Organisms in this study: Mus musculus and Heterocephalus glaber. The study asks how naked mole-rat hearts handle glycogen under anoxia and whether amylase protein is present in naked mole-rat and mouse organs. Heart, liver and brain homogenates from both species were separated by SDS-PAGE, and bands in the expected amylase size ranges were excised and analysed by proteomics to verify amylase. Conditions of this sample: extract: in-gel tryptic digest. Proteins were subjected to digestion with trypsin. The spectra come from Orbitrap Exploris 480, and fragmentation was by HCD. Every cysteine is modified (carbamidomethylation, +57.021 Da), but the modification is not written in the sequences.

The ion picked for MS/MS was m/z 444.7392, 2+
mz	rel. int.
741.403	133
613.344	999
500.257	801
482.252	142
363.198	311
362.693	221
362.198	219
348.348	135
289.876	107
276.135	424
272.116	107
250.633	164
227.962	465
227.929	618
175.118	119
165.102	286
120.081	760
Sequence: FQIHTSR (prob. 0.99)
Modified residues: none
Formula: C39H61N13O11
Monoisotopic mass: 887.4613 Da
Error: +2.8 ppm
Bonds covered: 5 of 6
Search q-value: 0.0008
Observed mass: 887.464 Da
Cleavage: one end was not made by the enzyme
Peak identities: 175.118 y1, 363.198 y3, 500.257 y4, 250.633 y4++, 613.344 y5, 741.403 y6, 276.135 b2, 482.252 y4-H2O, 362.198 y6-H2O++, 362.693 y6-NH3++, 120.081 Imm-F